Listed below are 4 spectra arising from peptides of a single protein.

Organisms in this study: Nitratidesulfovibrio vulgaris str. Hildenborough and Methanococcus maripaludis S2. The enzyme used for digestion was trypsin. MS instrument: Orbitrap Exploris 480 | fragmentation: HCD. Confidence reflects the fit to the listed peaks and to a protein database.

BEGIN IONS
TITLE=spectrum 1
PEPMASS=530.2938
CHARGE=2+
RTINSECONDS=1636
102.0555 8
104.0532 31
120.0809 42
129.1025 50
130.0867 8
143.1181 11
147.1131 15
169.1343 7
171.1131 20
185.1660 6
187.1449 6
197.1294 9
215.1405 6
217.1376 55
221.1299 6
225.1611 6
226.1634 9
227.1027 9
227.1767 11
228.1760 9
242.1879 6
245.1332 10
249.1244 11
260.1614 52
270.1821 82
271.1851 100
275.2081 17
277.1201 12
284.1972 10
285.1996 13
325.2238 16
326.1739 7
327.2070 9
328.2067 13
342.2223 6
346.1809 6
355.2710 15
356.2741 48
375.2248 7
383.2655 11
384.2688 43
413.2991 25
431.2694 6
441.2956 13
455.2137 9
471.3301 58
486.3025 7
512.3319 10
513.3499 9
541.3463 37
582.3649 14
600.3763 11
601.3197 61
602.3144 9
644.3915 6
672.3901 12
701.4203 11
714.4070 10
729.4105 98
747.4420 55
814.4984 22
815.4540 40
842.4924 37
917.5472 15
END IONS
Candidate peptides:
1. MITIPEVEK | 0.99
Fragment matches: immonium E (102.0555), immonium M (104.0532), y1-H2O (129.1025), y1-NH3 (130.0867), y1 (147.1131), a2 (217.1376), b2 (245.1332), b3 (346.1809), y3 (375.2248), y5 (601.3197), y6 (714.4070), y7 (815.4540)
Apparently also in the isolation window: VRLTAMGIFEPVKK [z=3] - y2 (275.2081), y4 (471.3301), b5 (541.3463), y5 (600.3763), b6 (672.3901), b7 (729.4105), y6 (747.4420), b8 (842.4924), y8 (917.5472)

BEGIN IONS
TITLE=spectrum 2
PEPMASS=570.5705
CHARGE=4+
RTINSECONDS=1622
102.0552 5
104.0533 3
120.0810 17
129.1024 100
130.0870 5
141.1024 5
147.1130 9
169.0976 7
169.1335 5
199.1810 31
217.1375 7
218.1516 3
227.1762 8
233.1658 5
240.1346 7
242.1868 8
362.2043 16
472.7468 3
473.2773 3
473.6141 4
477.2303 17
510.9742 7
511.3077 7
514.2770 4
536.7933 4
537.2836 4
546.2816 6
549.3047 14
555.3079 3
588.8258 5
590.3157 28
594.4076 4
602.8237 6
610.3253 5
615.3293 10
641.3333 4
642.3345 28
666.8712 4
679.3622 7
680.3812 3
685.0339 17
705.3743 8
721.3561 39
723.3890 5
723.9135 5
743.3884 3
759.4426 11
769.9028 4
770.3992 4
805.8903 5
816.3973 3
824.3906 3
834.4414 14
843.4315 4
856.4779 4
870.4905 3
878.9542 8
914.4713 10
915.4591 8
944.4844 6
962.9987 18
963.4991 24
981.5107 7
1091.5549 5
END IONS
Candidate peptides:
1. LLKPAAFEKGDKFIMLDGSAK | 0.99
Fragment matches: immonium E (102.0552), immonium M (104.0533), immonium F (120.0810), y1-H2O (129.1024), y1-NH3 (130.0870), int PA-CO (141.1024), y1 (147.1130), int PA (169.0976), b3-H2O++ (169.1335), a2 (199.1810), y2 (218.1516), b2 (227.1762), int PAA (240.1346), int LK (242.1868), y4 (362.2043), y5 (477.2303), y10++ (555.3079), y6 (590.3157), y12++ (641.3333), y18+++ (642.3345), y19+++ (685.0339), y13++ (705.3743), y7 (721.3561), y14++ (769.9028), y14++ M+1 (770.3992), y8 (834.4414), y15++ (843.4315), y16++ (878.9542), y17++ (914.4713), y18++ (962.9987), y9-H2O (963.4991), y9 (981.5107)

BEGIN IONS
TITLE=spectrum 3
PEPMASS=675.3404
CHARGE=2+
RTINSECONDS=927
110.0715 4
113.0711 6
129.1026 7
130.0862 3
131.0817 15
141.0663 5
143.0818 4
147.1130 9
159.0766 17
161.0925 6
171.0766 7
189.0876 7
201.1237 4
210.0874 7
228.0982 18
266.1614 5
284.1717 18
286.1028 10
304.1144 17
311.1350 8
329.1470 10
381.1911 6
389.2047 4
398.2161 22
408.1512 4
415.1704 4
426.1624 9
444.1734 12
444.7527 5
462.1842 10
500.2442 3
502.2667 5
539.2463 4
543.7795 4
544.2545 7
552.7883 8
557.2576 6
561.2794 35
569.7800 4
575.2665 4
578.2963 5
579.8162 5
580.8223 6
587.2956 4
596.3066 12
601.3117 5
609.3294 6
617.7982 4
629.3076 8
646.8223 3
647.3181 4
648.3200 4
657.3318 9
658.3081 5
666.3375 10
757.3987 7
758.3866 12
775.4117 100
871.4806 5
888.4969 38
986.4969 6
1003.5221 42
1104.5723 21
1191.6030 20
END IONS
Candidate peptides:
1. GTSTDITLYNHK | 0.99
Fragment matches: immonium H (110.0715), y1-H2O (129.1026), y1-NH3 (130.0862), a2 (131.0817), b2-H2O (141.0663), y1 (147.1130), b2 (159.0766), int TS-CO (161.0925), int TS-H2O (171.0766), int TS (189.0876), b3-H2O (228.0982), y2-H2O (266.1614), y2 (284.1717), int STD-H2O (286.1028), int STD (304.1144), b4-H2O (329.1470), y3-NH3 (381.1911), y3 (398.2161), int YNH (415.1704), b5-H2O (444.1734), y7++ (444.7527), b5 (462.1842), y8++ (502.2667), y9-H2O++ (543.7795), y4-NH3 (544.2545), y9++ (552.7883), b6-H2O (557.2576), y4 (561.2794), b6 (575.2665), y10-H2O++ (587.2956), y10++ (596.3066), y5-NH3 (657.3318), b7-H2O (658.3081), precursor-H2O++ (666.3375), y6-H2O (757.3987), y6-NH3 (758.3866), y6 (775.4117), y7 (888.4969), y8-NH3 (986.4969), y8 (1003.5221), y9 (1104.5723), y10 (1191.6030)

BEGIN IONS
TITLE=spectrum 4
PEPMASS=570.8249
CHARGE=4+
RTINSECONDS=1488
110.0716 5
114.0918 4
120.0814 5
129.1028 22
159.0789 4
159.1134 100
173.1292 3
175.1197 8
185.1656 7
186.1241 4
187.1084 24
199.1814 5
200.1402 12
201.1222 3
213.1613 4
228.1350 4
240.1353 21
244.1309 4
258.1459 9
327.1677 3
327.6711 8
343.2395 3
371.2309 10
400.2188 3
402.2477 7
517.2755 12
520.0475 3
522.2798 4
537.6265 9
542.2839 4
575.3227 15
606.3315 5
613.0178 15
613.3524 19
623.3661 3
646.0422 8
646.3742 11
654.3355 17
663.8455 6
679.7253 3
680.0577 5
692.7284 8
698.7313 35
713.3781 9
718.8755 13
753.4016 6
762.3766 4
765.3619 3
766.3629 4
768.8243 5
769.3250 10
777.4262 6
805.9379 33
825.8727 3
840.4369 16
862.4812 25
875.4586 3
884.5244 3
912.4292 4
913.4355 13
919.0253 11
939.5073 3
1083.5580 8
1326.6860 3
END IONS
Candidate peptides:
1. SVGTVILGKVDKGSVSVHDNLR | 0.99
Fragment matches: immonium H (110.0716), int GT (159.0789), a2 (159.1134), y1 (175.1197), int VI-CO (185.1656), int GK (186.1241), b2 (187.1084), int NL-CO (200.1402), int VI (213.1613), int NL (228.1350), int VGT-H2O (240.1353), b3 (244.1309), int VGT (258.1459), b4-H2O (327.1677), y5++ (327.6711), int GTVI (371.2309), int GKVD (400.2188), y3 (402.2477), y4 (517.2755), y15+++ (537.6265), y10++ (542.2839), y16+++ (575.3227), y11++ (606.3315), y17+++ (613.0178), y17+++ M+1 (613.3524), y18+++ (646.0422), y18+++ M+1 (646.3742), y5 (654.3355), y12++ (663.8455), y19+++ (679.7253), y19+++ M+1 (680.0577), y20+++ (698.7313), y13++ (713.3781), y6 (753.4016), y14++ (777.4262), y15++ (805.9379), y7 (840.4369), y16++ (862.4812), y17++ (919.0253), y8 (939.5073), y10 (1083.5580), y12 (1326.6860)

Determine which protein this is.
Elongation factor Tu, domain 2 (MMP0738, Q6LZ91, Methanococcus maripaludis).

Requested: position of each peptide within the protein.
GTSTDITLYNHK (23-34), MITIPEVEK (130-138), SVGTVILGKVDKGSVSVHDNLR (155-176), LLKPAAFEKGDKFIMLDGSAK (279-299).

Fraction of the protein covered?
64 of 309 residues (21%).